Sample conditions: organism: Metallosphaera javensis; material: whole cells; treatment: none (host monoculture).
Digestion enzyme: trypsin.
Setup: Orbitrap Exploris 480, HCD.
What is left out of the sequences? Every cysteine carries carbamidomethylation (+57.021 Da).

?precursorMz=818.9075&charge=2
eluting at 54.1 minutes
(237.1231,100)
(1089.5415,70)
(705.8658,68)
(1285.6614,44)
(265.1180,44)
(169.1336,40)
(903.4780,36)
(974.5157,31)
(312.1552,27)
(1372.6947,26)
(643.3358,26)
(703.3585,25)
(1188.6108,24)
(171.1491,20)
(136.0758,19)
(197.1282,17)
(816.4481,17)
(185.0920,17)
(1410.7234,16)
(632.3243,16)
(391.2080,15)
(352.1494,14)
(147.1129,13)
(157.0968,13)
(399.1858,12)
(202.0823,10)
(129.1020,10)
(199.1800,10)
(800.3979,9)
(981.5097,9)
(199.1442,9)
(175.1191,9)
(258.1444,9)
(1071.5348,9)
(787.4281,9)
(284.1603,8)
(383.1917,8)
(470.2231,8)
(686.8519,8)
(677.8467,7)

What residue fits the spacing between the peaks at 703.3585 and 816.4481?
Delta = 113.0896; match: leucine or isoleucine (L/I) (residue mass 113.0841).

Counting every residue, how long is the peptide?
Residues: 15.

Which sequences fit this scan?
TYSPVDASLANELEK
Probability: 99%

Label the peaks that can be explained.
129.10 (y1-H2O) | 136.08 (imm Y) | 147.11 (y1) | 157.10 (SP-CO internal) | 169.13 (PV-CO internal) | 185.09 (SP internal) | 197.13 (PV internal) | 237.12 (a2) | 258.14 (y2-H2O) | 265.12 (b2) | 284.16 (SPV internal) | 312.16 (PVD internal) | 352.15 (b3) | 383.19 (PVDA internal) | 399.19 (SPVD internal) | 470.22 (PVDAS internal) | 632.32 (y5) | 643.34 (y12(2+)) | 677.85 (y13-H2O(2+)) | 686.85 (y13(2+)) | 703.36 (y6) | 816.45 (y7) | 903.48 (y8) | 974.52 (y9) | 1071.53 (y10-H2O) | 1089.54 (y10) | 1188.61 (y11) | 1285.66 (y12) | 1372.69 (y13)

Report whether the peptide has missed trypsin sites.
Count: 0.

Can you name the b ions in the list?
b2 and b3.

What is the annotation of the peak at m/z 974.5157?
The ion y9 accounts for m/z 974.5157: the last 9 residues (ASLANELEK), charge 1+.

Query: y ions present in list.
y1, y5, y6, y7, y8, y9, y10, y11, y12 and y13.